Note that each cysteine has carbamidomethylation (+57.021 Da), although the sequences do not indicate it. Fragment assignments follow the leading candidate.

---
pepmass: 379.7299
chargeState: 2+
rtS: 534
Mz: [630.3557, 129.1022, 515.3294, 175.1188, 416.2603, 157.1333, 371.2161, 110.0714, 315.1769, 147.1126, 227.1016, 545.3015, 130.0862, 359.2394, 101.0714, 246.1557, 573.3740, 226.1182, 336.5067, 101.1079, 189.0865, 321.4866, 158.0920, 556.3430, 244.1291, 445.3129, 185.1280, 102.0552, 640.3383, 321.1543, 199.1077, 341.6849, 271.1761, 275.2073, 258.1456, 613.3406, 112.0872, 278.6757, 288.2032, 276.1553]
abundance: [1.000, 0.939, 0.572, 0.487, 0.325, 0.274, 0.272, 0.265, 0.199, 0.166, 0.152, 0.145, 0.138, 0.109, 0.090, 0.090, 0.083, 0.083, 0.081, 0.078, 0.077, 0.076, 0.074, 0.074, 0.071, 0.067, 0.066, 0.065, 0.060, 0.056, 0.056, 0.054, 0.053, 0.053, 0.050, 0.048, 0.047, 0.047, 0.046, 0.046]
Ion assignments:
175.1188 y1
288.2032 y2
359.2394 y3
416.2603 y4
515.3294 y5
630.3557 y6
244.1291 b2
158.0920 y1-17
271.1761 y2-17
226.1182 b2-18
227.1016 b2-17
101.1079 a1
371.2161 parent-17^2+
157.1333 int(AL-28)
185.1280 int(AL)
112.0872 immonium R-17
Potential peptides:
#1 KDVGALR (99%)
Formula: C32H59N11O10; Precursor error: +0.8 ppm; Intensity explained: 55%; Bond coverage: 6 of 6; Neutral mass: 757.445 Da

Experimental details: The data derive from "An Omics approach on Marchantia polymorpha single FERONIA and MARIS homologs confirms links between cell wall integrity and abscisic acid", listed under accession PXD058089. Organism of origin: Marchantia polymorpha. The sample: run type: fraction series; material: thallus with rhizoids; pooled conditions: Tak-1, Tak-2, Mpfer-1, Mpmri-1; extract: strong cation exchange fractionation; fraction: SCX fraction 8. Proteins were subjected to digestion with trypsin. The instrument in this experiment was Q Exactive Plus; ions were fragmented by HCD.